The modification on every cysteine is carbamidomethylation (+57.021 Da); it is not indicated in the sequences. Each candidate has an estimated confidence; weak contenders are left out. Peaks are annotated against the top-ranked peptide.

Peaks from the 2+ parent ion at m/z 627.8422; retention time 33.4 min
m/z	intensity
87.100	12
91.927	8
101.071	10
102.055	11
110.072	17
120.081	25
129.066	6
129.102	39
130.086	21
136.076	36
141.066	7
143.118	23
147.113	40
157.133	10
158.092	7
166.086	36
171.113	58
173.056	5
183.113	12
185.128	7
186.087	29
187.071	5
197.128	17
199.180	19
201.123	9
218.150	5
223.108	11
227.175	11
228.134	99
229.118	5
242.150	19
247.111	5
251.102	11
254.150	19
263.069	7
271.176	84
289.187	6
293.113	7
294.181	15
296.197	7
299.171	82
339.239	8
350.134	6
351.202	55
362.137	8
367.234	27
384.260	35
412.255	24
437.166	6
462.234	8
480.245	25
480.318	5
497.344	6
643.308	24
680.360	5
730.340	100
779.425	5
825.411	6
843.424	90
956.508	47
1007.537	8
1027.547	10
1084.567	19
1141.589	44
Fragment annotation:
y(1) +K	147.11
y(2) +F	294.18
y(3) +G	351.20
y(4) +E	480.25
y(5) +Y	643.31
y(6) +S	730.34
y(7) +L	843.42
y(8) +L	956.51
y(9) +A	1027.55
y(10) +G	1084.57
y(11) +G	1141.59
b(2) +LG	171.11
b(3) +G	228.13
b(4) +A	299.17
b(5) +L	412.26
y(1)-H2O	129.10
y(1)-NH3	130.09
y(4)-H2O	462.23
y(7)-H2O	825.41
a(2)	143.12
a(4)	271.18
a(5)	384.26
GA-CO internal	101.07
GA internal	129.07
AL-CO internal	157.13
LS-H2O internal	183.11
AL internal	185.13
GGA internal	186.09
EG internal	187.07
LL-CO internal	199.18
LS internal	201.12
SY-CO internal	223.11
LL internal	227.18
GAL internal	242.15
SY internal	251.10
YE internal	293.11
YEG internal	350.13
SYEG internal	437.17
immonium E	102.06
immonium F	120.08
immonium Y	136.08
Assignment: LGGALLSYEGFK
Estimated confidence: 0.99
PTMs: none
Calculated monoisotopic mass: 1253.6656 Da
Precursor mass error: +3.4 ppm
Intensity explained: 84%
Neutral mass: 1253.670 Da
Stretches of unproven order: none

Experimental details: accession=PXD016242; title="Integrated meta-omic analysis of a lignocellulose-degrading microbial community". Recorded for this sample: organism: SEM1b microbial consortium (Ruminiclostridium thermocellum, Coprothermobacter proteolyticus, Methanothermobacter thermautotrophicus and others); material: cells from culture; medium: spruce cellulose medium; time: 13 h. The enzyme used for digestion was trypsin. Peptides were fragmented with HCD and the spectra were recorded on Q Exactive.